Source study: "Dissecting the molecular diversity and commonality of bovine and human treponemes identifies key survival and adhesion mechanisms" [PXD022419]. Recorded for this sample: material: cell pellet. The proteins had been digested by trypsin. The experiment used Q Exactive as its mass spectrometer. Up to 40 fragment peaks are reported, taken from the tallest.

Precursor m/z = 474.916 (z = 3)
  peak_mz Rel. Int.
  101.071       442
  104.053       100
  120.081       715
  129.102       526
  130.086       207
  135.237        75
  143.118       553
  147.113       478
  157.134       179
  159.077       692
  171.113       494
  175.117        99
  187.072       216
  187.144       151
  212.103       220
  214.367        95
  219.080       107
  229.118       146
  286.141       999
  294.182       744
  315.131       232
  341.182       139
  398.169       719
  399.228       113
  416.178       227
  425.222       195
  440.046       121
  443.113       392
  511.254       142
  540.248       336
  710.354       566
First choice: DAQTIALGLDMFK - 0.99
Bond coverage: 8 of 12
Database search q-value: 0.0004
Observed mass: 1421.726 Da
Interpreted peaks:
147.113,y1
294.182,y2
425.222,y3
540.248,y4
710.354,y6
187.072,b2
315.131,b3
416.178,b4
129.102,y1-H2O
130.086,y1-NH3
398.169,b4-H2O
511.254,b5-H2O
159.077,a2
143.118,internal LG-CO
171.113,internal LG
229.118,internal LD
286.141,internal GLD
101.071,imm(Q)
104.053,imm(M)
120.081,imm(F)